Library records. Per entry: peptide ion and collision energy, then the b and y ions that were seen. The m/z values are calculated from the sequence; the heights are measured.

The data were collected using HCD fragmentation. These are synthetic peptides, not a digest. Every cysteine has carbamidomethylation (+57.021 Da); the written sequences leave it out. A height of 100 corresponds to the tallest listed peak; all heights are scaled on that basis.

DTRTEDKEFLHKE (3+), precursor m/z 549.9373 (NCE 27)
148.060: 36 y1
217.082: 6 b2
276.155: 72 y2
337.187: 11 y5 2+
373.183: 8 b3
401.708: 25 y6 2+
413.214: 44 y3
423.701: 14 b7 2+
465.756: 78 y7 2+
474.231: 17 b4
488.223: 72 b8 2+
523.269: 64 y8 2+
526.298: 44 y4
561.757: 22 b9 2+
603.273: 69 b5
618.299: 14 b10 2+
673.367: 69 y5
686.828: 100 b11 2+
718.300: 89 b6
750.876: 39 b12 2+
802.409: 42 y6
846.395: 31 b7

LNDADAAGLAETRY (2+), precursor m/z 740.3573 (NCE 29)
228.134: 39 b2
338.182: 6 y2
343.161: 55 b3
414.198: 11 b4
439.230: 32 y3
476.248: 2 y9 2+
529.225: 12 b5
568.273: 20 y4
569.280: 3 y11 2+
600.262: 6 b6
639.310: 50 y5
671.299: 4 b7
728.321: 3 b8
752.394: 18 y6
809.415: 100 y7
841.405: 2 b9
880.452: 70 y8
951.489: 47 y9
1066.516: 48 y10
1137.553: 20 y11
1252.580: 33 y12
1366.623: 7 y13

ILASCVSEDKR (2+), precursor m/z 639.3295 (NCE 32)
175.119: 29 y1
227.175: 65 b2
298.213: 14 b3
303.214: 58 y2
385.245: 2 b4
418.241: 6 y3
447.211: 11 y7 2+
490.727: 29 y8 2+
526.245: 54 y9 2+
545.275: 3 b5
547.283: 5 y4
582.788: 38 y10 2+
634.315: 44 y5
733.384: 26 y6
893.415: 28 y7
975.445: 2 b9
980.447: 52 y8
1051.484: 100 y9
1164.568: 9 y10

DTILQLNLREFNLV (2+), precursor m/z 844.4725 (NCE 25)
217.082: 8 b2
231.170: 21 y2
330.166: 46 b3
345.213: 12 y3
443.250: 38 b4
492.282: 4 y4
534.314: 3 b9 2+
571.309: 21 b5
598.835: 11 b10 2+
623.351: 4 y10 2+
672.370: 15 b11 2+
679.893: 15 y11 2+
684.393: 21 b6
729.391: 61 b12 2+
736.435: 3 y12 2+
777.425: 47 y6
785.933: 100 b13 2+
798.436: 7 b7
890.509: 13 y7
911.520: 14 b8
1004.552: 40 y8
1067.621: 18 b9
1117.636: 38 y9
1196.663: 12 b10
1245.695: 32 y10
1343.732: 18 b11
1358.779: 12 y11
1457.775: 9 b12

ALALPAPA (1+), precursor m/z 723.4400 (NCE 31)
185.128: 18 b2
187.108: 100 y2
256.166: 67 b3
258.145: 11 y3
355.198: 57 y4
369.250: 8 b4
466.302: 9 b5
537.340: 7 b6